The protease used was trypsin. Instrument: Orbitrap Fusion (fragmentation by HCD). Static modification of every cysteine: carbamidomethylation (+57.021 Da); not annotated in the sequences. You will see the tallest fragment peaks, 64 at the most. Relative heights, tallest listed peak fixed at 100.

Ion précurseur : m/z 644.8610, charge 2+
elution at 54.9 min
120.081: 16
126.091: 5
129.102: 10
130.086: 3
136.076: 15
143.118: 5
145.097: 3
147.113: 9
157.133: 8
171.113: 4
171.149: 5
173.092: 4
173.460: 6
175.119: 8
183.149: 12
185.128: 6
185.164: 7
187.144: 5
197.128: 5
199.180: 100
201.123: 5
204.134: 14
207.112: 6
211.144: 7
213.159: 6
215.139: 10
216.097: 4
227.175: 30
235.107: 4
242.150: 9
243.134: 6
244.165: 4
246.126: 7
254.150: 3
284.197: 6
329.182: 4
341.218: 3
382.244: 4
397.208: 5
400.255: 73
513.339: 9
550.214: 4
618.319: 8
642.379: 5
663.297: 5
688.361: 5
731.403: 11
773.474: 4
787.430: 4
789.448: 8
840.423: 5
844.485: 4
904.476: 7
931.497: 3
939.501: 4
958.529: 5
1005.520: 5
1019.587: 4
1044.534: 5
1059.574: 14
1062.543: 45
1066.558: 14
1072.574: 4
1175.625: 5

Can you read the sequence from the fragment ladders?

Precursor record: m/z 644.8610 | charge 2+ | neutral mass 1287.707 Da.

The y ladder begins at 19.018 (water plus a proton) and is read from the C-terminus:
y1 147.113: +128.095 = K
y2 204.134: +57.021 = G
y4 400.255: +196.121 = a gap consistent with P + V
y5 513.339: +113.084 = L/I
y6 642.379: +129.040 = E
y7 789.448: +147.069 = F
y8 904.476: +115.028 = D
y9 1005.520: +101.044 = T
y10 1062.543: +57.023 = G
y11 1175.625: +113.082 = L/I
What remains between the final y ion and the whole peptide (MH+)? 113.09 = L/I

b series from the N-terminal end, starting value H+ (1.007):
b2 227.175: +226.168 = possibly L/I + L/I
b3 284.197: +57.022 = G

Sequence with mass gaps: LLGTDFEL<196.121>GK. L = Leu or Ile.

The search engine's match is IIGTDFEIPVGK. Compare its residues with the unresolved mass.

The gap of 196.121 is PV, calculated 196.121.
The whole peptide comes to 1287.707 Da, against 1287.707 measured.

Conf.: 0.99
Peak labels: [(120.081, "immonium F"), (129.102, "y1-18"), (130.086, "y1-17"), (143.118, "IG-28 internal"), (147.113, "y1"), (171.113, "IG internal"), (183.149, "IP-28 internal"), (197.128, "PV internal"), (199.180, "a2"), (204.134, "y2"), (211.144, "IP internal"), (215.139, "EI-28 internal"), (227.175, "b2"), (243.134, "EI internal"), (254.150, "PVG internal"), (284.197, "b3"), (382.244, "y4-18"), (400.255, "y4"), (513.339, "y5"), (642.379, "y6"), (789.448, "y7"), (904.476, "y8"), (1005.520, "y9"), (1044.534, "y10-18"), (1062.543, "y10"), (1175.625, "y11")]